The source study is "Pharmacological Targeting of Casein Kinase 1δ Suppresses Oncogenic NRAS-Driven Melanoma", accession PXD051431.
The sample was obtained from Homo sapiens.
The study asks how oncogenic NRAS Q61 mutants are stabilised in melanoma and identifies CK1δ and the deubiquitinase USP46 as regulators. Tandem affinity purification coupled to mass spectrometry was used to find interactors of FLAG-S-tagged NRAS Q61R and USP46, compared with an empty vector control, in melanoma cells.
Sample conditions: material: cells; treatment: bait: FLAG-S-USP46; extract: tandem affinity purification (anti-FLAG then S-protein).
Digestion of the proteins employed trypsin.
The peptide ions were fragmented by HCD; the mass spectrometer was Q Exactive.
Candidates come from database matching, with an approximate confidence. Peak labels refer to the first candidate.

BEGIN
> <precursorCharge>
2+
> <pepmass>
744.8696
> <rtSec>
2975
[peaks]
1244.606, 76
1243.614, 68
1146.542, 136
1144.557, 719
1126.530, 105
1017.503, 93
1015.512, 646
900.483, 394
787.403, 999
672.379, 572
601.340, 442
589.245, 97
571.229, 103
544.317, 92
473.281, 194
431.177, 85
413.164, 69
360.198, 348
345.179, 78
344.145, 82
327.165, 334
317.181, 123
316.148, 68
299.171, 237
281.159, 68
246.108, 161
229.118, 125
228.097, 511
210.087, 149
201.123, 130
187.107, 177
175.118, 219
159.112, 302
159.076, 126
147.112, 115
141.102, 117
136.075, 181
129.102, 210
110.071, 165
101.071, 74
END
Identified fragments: 787.403 is y8, 1144.557 is y11, 1015.512 is y10, 672.379 is y7, 228.097 is b3-H2O, 601.340 is y6, 900.483 is y9, 360.198 is y3, 327.165 is b4-H2O, 159.112 is internal SV-CO, 299.171 is internal IGQ, 175.118 is y1, 473.281 is y4, 187.107 is internal SV, 246.108 is b3, 201.123 is internal VE-CO, 159.076 is b2, 229.118 is internal VE, 317.181 is a4, 571.229 is b6-H2O, 589.245 is b6, 544.317 is y5, 431.177 is internal SVED, 344.145 is internal VED, 345.179 is b4, 101.071 is immonium Q, 316.148 is internal SVE, 1243.614 is y12
Top candidate: ASSVEDIDAGAIGQR [very strong, 99%]
Modifications: none | Formula: C60H101N19O25 | Monoisotopic mass: 1487.7216 Da | Precursor error: +2.0 ppm | Matched intensity: 83% | Bonds covered: 12 of 14 | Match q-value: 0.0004 | From protein: Drebrin (DBN1, Q16643) | Residues: 118-132 | Measured neutral mass: 1487.725 Da | Peptide ends: one end was not made by the enzyme | Residues whose order the peaks leave open: A1-S2, G13-Q14